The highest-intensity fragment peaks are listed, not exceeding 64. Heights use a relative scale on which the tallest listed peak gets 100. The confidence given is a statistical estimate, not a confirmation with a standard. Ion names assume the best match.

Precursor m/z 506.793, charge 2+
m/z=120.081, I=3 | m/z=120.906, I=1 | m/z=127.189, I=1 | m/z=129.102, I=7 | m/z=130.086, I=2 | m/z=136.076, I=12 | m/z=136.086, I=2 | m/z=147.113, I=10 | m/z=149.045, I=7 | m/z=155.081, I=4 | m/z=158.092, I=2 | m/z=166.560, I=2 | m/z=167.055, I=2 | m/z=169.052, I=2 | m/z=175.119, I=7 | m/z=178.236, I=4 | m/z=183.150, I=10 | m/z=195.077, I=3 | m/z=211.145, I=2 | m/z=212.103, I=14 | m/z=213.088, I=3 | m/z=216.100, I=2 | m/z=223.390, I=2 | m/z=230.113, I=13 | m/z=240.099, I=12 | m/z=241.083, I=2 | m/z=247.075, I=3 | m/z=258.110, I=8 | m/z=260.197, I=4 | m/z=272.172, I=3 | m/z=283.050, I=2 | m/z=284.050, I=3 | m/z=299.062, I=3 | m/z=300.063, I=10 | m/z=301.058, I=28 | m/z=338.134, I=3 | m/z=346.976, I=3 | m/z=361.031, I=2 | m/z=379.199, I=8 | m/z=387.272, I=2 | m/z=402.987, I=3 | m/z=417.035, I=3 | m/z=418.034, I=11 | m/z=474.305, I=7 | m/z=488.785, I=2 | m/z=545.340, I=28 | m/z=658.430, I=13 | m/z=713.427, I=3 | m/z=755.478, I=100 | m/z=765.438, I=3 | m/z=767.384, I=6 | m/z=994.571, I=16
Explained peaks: 175.119 (y1 +R) | 387.272 (y3 +VI) | 474.305 (y4 +S) | 545.340 (y5 +A) | 658.430 (y6 +L) | 755.478 (y7 +P) | 258.110 (b2 +QE) | 158.092 (y1-NH3) | 240.099 (b2-H2O) | 241.083 (b2-NH3) | 338.134 (b3-NH3) | 230.113 (a2) | 183.150 (int. PL-CO) | 211.145 (int. PL)
Likeliest peptide: QEPLASVIR
Posterior probability: 99%
Mods: none
Monoisotopic mass: 1011.5713 Da
Matched intensity: 51%
Cleavages seen: 6 of 8
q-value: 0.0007
Measured neutral mass: 1011.571 Da
Residues whose order the peaks leave open: Q1-E2, V7-I8

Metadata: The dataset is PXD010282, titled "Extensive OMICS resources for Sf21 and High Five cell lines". The study covers Spodoptera frugiperda and Trichoplusia ni. Recorded for this sample: strain: High Five; material: cells; extract: tryptic peptides, high pH reversed-phase prefractionated; method: MaxQuant Andromeda peak list, HCD FTMS. The sample was digested using trypsin. The software merged each recognised isotope cluster into one peak at charge 1.